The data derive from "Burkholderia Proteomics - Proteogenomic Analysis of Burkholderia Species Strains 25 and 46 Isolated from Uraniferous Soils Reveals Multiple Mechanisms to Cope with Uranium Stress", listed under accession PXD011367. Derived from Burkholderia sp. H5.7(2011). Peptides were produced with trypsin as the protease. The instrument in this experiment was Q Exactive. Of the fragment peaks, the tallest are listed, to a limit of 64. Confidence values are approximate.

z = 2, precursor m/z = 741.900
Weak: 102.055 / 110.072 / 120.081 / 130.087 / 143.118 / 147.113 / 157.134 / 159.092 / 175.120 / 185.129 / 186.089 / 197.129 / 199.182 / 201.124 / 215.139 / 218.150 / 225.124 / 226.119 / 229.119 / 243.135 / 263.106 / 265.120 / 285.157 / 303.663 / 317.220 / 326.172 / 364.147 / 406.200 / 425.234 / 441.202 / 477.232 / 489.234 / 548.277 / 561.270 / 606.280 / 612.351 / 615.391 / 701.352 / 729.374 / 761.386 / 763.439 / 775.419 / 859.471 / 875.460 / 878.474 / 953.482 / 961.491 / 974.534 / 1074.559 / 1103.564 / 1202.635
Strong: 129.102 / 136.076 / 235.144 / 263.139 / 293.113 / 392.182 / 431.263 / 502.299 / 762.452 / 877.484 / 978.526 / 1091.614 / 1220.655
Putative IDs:
  VYELTDFLANVAK | 0.99
Modifications: none; Molecular formula: C69H107N15O21; Matched intensity: 85%; Bonds covered: 10 of 12; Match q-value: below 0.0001
Identified fragments: 235.144: a2; 136.076: Y immonium; 263.139: b2; 978.526: y9; 1091.614: y10; 392.182: b3; 1220.655: y11; 502.299: y5; 877.484: y8; 293.113: int. YE; 762.452: y7; 431.263: y4; 129.102: y1-H2O; 120.081: F immonium; 215.139: int. LT; 218.150: y2; 147.113: y1; 265.120: int. YE-CO; 197.129: int. LT-H2O; 1202.635: y11-H2O; 102.055: E immonium; 406.200: int. YEL; 317.220: y3; 243.135: int. EL; 201.124: y2-NH3; 185.129: int. LA; 130.087: y1-NH3; 285.157: int. ANV; 157.134: int. LA-CO; 477.232: int. LTDF; 186.089: int. AN; 225.124: int. EL-H2O; 859.471: y8-H2O